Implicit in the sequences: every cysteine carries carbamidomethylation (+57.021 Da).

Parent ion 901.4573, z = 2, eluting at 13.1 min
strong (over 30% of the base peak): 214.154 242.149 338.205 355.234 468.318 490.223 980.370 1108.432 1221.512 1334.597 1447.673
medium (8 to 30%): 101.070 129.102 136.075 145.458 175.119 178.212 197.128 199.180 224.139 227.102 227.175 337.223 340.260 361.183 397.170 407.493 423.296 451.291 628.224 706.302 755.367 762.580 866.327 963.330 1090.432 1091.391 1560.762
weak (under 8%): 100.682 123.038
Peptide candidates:
#1 QLLILLQNCTDEGER [0.99]
PTMs: only the fixed ones | Elemental formula: C75H128N22O27S | Monoisotopic mass: 1800.9040 Da | Intensity explained: 84% | Backbone bonds with an ion: 11 of 14 | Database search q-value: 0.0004 | Residues the ladder does not order: Q1-L2, T10-D11, G13-E14
Peaks accounted for: 175.119 y1, 361.183 y3, 490.223 y4, 706.302 y6, 866.327 y7, 980.370 y8, 1108.432 y9, 1221.512 y10, 1334.597 y11, 1447.673 y12, 1560.762 y13, 242.149 b2, 355.234 b3, 468.318 b4, 963.330 y8-NH3, 1090.432 y9-H2O, 1091.391 y9-NH3, 224.139 b2-H2O, 337.223 b3-H2O, 338.205 b3-NH3, 451.291 b4-NH3, 101.070 a1, 214.154 a2, 199.180 internal LL-CO, 227.175 internal LL, 340.260 internal LLI

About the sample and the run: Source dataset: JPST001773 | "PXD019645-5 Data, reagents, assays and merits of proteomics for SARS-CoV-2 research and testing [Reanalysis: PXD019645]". Proteins were cut into peptides with trypsin. Spectra were acquired on Orbitrap Fusion Lumos.